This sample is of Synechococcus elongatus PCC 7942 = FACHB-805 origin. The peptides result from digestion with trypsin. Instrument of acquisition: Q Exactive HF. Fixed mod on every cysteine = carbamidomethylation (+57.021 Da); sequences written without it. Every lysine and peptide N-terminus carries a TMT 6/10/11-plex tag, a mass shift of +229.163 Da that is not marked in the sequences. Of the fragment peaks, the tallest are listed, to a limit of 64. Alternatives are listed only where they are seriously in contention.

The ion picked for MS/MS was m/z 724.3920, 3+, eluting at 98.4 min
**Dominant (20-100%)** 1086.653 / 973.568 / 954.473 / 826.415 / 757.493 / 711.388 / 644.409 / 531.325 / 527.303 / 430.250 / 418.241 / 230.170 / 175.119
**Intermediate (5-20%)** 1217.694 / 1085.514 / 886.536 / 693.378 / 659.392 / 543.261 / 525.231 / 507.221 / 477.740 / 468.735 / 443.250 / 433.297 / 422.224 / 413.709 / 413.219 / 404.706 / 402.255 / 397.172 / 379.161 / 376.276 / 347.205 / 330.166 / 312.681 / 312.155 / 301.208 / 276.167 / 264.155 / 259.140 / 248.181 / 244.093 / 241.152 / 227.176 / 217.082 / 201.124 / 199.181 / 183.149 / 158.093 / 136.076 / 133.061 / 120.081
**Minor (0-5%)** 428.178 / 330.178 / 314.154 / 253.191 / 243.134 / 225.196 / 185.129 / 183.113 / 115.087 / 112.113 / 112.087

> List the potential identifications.
1. AEPPSDQMLSELLLAATR, 0.99

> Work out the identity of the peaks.
- b2, 430.250
- b7, 954.473
- y9, 973.568
- b3, 527.303
- y1, 175.119
- y4, 418.241
- b6, 826.415
- y6, 644.409
- y5, 531.325
- tag ion, 230.170
- b5, 711.388
- y7, 757.493
- y10, 1086.653
- y3, 347.205
- int(DQ), 244.093
- b8, 1085.514
- int(PPSDQ), 525.231
- y8, 886.536
- b1, 301.208
- int(LSE), 330.166
- int(SE), 217.082
- int(PPSD), 397.172
- y2-17, 259.140
- y1-17, 158.093
- y2, 276.167
- int(LL), 227.176
- a2, 402.255
- int(LSE-18), 312.155
- y11, 1217.694
- int(LS), 201.124
- int(LSEL), 443.250
- b5-18, 693.378
- int(LL-28), 199.181
- int(LA), 185.129
- int(EL), 243.134
- int(LS-18), 183.113
- int(PSDQ), 428.178
- imm. R-17, 112.087
- y3-17, 330.178

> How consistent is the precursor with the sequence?
Theory gives m/z 724.3908; the error is then +1.6 ppm.

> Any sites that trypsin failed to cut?
None present.

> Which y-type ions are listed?
y1, y2, y3, y4, y5, y6, y7, y8, y9, y10 and y11.